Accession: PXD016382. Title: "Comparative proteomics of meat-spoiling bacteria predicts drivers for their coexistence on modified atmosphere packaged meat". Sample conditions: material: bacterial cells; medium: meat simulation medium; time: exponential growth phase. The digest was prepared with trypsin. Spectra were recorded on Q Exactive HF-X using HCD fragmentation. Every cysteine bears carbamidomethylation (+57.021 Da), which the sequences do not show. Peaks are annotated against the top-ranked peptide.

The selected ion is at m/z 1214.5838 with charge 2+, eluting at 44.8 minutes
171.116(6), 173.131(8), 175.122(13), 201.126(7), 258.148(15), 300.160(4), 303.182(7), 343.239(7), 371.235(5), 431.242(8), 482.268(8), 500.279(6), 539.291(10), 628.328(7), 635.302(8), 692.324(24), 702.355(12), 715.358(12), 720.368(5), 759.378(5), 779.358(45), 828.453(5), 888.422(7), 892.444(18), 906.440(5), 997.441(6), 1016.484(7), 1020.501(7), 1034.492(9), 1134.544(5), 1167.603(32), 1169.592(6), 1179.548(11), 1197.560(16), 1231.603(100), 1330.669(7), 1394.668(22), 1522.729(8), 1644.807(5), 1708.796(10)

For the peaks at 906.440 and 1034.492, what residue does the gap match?
The residue matching the gap of 128.052 is glutamine (Q), residue mass 128.059.

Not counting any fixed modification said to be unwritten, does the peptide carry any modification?
Yes, specifically oxidation on M19.

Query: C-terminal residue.
It is arginine (R).

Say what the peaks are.
175.12 [y1], 303.18 [y2], 431.24 [y3], 635.30 [y5], 692.32 [y6], 779.36 [y7], 892.44 [y8], 1020.50 [y9], 1134.54 [y10], 1231.60 [y11], 1394.67 [y12], 1522.73 [y13], 1708.80 [y15], 201.13 [b2], 258.15 [b3], 371.24 [b4], 500.28 [b5], 720.37 [b7], 906.44 [b9], 1034.49 [b10], 1197.56 [b11], 628.33 [y6-CH4SO], 715.36 [y7-CH4SO], 1167.60 [y11-CH4SO], 1330.67 [y12-CH4SO], 1644.81 [y15-CH4SO], 482.27 [b5-H2O], 539.29 [b6-H2O], 702.36 [b7-H2O], 759.38 [b8-H2O], 888.42 [b9-H2O], 1016.48 [b10-H2O], 1179.55 [b11-H2O], 173.13 [a2], 343.24 [a4], 171.12 [internal-GL], 300.16 [internal-GLE]

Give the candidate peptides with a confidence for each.
1) TVGLEGYGEQYPNQLSGGM[+15.9949]QQR, probability 0.99

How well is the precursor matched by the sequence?
m/z calculated: 1214.5635. Resulting error: +16.7 ppm.

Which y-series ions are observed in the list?
y1, y2, y3, y5, y6, y7, y8, y9, y10, y11, y12, y13 and y15.

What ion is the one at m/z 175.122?
The ion y1 gives the peak at m/z 175.122; it corresponds to the last residue (R), charge 1+.